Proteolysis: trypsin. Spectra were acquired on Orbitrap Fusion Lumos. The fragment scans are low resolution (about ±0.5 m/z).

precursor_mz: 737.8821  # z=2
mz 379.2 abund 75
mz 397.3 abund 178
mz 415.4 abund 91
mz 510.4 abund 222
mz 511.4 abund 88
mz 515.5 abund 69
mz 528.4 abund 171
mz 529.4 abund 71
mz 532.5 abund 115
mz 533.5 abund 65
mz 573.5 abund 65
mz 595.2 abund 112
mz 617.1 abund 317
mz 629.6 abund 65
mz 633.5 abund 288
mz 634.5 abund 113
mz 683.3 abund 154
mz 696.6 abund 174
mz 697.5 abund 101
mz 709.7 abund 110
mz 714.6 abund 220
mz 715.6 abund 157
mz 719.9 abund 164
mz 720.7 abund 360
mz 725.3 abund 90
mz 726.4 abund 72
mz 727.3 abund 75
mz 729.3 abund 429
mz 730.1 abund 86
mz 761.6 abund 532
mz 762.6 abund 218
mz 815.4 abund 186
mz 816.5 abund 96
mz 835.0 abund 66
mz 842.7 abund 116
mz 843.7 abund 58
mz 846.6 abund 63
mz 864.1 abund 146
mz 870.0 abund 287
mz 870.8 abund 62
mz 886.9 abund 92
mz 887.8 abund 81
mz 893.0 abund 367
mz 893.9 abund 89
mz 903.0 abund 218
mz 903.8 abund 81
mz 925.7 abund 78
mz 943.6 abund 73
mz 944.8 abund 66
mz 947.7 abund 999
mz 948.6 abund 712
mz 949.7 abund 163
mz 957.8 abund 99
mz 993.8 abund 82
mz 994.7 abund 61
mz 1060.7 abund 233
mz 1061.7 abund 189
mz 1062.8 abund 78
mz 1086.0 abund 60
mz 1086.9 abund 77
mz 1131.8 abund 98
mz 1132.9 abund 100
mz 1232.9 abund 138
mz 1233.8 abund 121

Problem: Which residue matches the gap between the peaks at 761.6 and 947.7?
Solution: The step is 186.1; tryptophan (W) has residue mass 186.1 and matches it.

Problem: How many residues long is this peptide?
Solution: 12 residues long.

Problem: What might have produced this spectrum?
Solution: EITALWQTDELR
Reliability: very high

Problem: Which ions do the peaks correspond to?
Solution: 947.7: y7; 948.6: y7 13C; 761.6: y6; 729.3: precursor-H2O²⁺; 617.1: y10²⁺; 633.5: y5; 1060.7: y8; 510.4: b5-H2O; 714.6: b6; 762.6: y6 13C; 1061.7: y8 13C; 696.6: b6-H2O; 528.4: b5; 1232.9: y10; 1233.8: y10 13C; 842.7: b7; 532.5: y4; 634.5: y5 13C; 697.5: b6-H2O 13C; 1131.8: y9; 415.4: b4; 511.4: b5-H2O 13C; 925.7: b8-H2O; 943.6: b8; 529.4: b5 13C; 515.5: y4-NH3; 843.7: b7 13C

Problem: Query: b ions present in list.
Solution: b4, b5, b6, b7 and b8.

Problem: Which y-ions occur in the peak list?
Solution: y4, y5, y6, y7, y8, y9 and y10.

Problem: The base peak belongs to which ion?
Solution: The ion y7 accounts for m/z 947.7: the last 7 residues (WQTDELR), charge 1+.